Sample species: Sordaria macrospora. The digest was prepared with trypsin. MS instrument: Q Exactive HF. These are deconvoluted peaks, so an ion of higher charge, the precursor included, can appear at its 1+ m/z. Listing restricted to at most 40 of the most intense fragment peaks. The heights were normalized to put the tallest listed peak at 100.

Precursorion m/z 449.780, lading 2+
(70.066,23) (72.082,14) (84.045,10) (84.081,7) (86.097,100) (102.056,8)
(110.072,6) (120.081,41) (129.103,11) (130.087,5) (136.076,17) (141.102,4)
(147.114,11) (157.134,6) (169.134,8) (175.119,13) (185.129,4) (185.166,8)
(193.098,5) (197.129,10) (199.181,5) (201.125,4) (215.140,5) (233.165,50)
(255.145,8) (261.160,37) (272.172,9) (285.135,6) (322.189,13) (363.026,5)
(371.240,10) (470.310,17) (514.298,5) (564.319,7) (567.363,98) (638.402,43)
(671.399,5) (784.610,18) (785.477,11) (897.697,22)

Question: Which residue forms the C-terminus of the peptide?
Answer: Arginine, symbol R.

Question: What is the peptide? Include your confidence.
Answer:
1. IFAPVVPR | confident

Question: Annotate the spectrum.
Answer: 70.066 -> imm(P) | 72.082 -> imm(V) | 86.097 -> imm(L/I) | 120.081 -> imm(F) | 169.134 -> internal PV-CO | 175.119 -> y1+ | 197.129 -> internal PV | 233.165 -> a2+ | 255.145 -> y2-NH3+ | 261.160 -> b2+ | 272.172 -> y2+ | 371.240 -> y3+ | 470.310 -> y4+ | 567.363 -> y5+ | 638.402 -> y6+ | 785.477 -> y7+